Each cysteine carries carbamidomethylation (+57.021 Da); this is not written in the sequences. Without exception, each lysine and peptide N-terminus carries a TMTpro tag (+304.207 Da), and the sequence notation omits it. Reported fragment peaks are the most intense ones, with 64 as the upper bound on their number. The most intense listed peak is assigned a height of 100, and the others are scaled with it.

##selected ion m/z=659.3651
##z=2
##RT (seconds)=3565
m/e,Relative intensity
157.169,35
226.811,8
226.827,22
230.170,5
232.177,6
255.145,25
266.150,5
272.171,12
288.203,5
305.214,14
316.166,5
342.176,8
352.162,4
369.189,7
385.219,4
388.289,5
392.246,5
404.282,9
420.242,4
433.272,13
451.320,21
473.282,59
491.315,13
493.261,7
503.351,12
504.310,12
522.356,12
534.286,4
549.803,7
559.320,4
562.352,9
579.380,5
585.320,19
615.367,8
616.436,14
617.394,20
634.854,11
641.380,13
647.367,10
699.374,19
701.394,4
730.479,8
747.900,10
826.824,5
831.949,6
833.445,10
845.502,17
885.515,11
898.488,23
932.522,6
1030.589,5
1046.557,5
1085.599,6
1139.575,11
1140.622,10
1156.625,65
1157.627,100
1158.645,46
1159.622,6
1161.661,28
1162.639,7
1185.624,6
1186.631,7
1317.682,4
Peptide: DNLWVNPR
Estimated probability: 0.90
Mods: only the fixed ones; Calculated monoisotopic mass: 1316.7162 Da; Bonds covered: 6 of 7; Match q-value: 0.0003; Protein match: Serine protease, subtilase family (Bd1432, Q6MN31)
Explained peaks: 255.145 is y2-NH3, 272.171 is y2, 305.214 is intact tag, 369.189 is y3-NH3, 392.246 is a1, 420.242 is b1, 534.286 is b2, 647.367 is b3, 833.445 is b4, 898.488 is y7, 932.522 is b5, 1046.557 is b6
Likely co-fragmented peptide: QALIDANLR [z=2] - 288.203 is y2, 473.282 is y4, 504.310 is b2, 617.394 is b3, 701.394 is y6, 730.479 is b4, 845.502 is b5, 885.515 is y8, 1030.589 is b7

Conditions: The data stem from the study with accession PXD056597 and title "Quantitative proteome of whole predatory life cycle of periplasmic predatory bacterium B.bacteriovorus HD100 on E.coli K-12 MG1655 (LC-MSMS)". The sample under study is from Bdellovibrio bacteriovorus HD100. Recorded for this sample: strain: HD100 and K-12 MG1655; material: cell pellet; genotype: wild type; medium: Ca/HEPES buffer. The protein sample was treated with trypsin for digestion. Measurements were performed with Orbitrap Fusion Lumos as the instrument.